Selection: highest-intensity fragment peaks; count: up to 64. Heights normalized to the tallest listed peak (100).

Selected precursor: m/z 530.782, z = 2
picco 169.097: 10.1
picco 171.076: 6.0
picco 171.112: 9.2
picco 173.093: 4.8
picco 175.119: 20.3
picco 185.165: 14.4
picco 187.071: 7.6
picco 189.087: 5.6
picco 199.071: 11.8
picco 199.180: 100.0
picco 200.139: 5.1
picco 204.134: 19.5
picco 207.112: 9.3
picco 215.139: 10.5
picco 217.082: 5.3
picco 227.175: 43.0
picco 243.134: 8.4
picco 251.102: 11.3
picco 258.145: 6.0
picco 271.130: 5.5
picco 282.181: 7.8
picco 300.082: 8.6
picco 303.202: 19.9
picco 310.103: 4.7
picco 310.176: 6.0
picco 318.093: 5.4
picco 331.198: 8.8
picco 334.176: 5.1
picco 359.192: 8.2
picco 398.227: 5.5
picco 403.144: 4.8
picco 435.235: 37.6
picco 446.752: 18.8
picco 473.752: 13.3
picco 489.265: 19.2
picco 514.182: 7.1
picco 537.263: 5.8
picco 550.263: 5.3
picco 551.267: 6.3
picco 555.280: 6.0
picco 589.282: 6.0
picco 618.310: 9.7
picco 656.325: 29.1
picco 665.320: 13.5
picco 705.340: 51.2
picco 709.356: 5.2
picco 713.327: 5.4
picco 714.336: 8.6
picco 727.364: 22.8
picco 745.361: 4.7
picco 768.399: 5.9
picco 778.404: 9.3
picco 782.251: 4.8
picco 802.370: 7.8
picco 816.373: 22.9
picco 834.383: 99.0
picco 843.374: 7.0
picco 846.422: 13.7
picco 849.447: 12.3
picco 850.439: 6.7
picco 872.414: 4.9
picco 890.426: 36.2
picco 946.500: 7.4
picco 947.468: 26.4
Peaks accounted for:
mz,ion
187.071,int. EG
189.087,int. ES-CO
199.071,int. ES-H2O
199.180,a2
204.134,y2
215.139,int. LE-CO
217.082,int. ES
227.175,b2
243.134,int. LE
303.202,y3
403.144,int. ESEG
489.265,y5
618.310,y6
705.340,y7
816.373,y8-H2O
834.383,y8
947.468,y9
Call: LLESEGEVGK - 99%
Modifications: none; Molecular formula: C45H77N11O18; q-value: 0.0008; Measured neutral mass: 1059.549 Da

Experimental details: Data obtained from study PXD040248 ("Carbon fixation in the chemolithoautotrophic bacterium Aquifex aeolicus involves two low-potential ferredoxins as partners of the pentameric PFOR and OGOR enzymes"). This one is from Aquifex aeolicus. Sample details: strain: VF5; material: cells; medium: SME mineral medium with thiosulfate under H2/CO2; time: late exponential phase; extract: total protein extract (5% SDS), S-Trap digestion. Proteolysis was carried out with trypsin. Setup: Q Exactive, HCD.